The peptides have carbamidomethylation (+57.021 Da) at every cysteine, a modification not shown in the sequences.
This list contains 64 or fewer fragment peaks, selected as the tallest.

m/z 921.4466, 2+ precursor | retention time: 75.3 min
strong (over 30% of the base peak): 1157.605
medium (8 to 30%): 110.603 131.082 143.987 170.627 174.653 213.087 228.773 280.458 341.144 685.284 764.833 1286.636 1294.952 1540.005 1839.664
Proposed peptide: (pyro)-QAASSQEPSELEELRGK (60%)
Precursor neutral mass: 1840.879 Da
Annotated peaks: 1157.605 (y10); 341.144 (b4); 685.284 (b7); 1286.636 (y11)

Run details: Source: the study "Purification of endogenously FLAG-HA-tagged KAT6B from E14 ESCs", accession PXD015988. Organism: Mus musculus. Recorded for this sample: strain: E14 embryonic stem cells; material: nuclear extract; genotype: endogenous N-terminal FLAG-HA-tagged Kat6b; treatment: FLAG affinity purification, bait KAT6B; extract: anti-FLAG pull-down eluate, in-gel trypsin digest. The digest was prepared with trypsin. Note that the data were acquired on Orbitrap Fusion Lumos with HCD fragmentation.